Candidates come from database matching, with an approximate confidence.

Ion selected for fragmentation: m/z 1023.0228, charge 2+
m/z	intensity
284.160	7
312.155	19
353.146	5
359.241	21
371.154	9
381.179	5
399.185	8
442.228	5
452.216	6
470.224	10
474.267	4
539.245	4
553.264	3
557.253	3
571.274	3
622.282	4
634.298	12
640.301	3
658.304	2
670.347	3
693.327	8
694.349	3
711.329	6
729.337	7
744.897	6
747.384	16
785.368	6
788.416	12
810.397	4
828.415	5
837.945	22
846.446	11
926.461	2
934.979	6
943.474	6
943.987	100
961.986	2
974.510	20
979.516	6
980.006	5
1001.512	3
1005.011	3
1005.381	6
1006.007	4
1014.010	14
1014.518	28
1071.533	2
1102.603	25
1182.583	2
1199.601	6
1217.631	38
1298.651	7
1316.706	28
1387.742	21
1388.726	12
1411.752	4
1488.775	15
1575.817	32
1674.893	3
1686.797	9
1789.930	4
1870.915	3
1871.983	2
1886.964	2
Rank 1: SAPDVSTAVDKQVLC[+57.0215]DALR (confidence 0.99)
Modifications: carbamidomethylation on C15 | Calculated monoisotopic mass: 2044.0259 Da | Error: +2.5 ppm | Share of listed intensity explained: 87% | Source protein: oxoglutarate dehydrogenase (succinyl-transferring) (sucA, Q1CZK3) | Protein's organism: Myxococcus xanthus | Observed mass: 2044.031 Da
Peak identities:
943.99	y17 2+
1217.63	y10
1575.82	y14
1316.71	y11
1014.52	precursor-NH3 2+
1102.60	y9
837.95	y15 2+
359.24	y3
1387.74	y12
974.51	y8
312.16	PDV internal
747.38	y6
1488.78	y13
1014.01	precursor-H2O 2+
788.42	y14 2+
634.30	y5
846.45	y7
470.22	b5
371.15	b4
1686.80	b16
399.19	PDVS internal
1298.65	b13
729.34	b8
452.22	b5-H2O
711.33	b8-H2O
934.98	y17-H2O 2+
744.90	y13 2+
979.52	y18 2+
1199.60	b12
442.23	a5
828.42	b9
353.15	b4-H2O
1411.75	b14
539.25	b6-H2O
810.40	b9-H2O
474.27	y4
1789.93	y16
571.27	PDVSTA internal
557.25	b6
1674.89	y15
1870.92	b18
640.30	b7-H2O
1182.58	b12-NH3
1071.53	b11
1886.96	y17
658.30	b7

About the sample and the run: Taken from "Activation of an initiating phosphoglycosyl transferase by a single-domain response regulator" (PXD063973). Source organism: Myxococcus xanthus DK 1622. Experimental condition: strain: DK1622 background; material: cells. Digested with trypsin. MS instrument: Orbitrap Exploris 480 | fragmentation: HCD.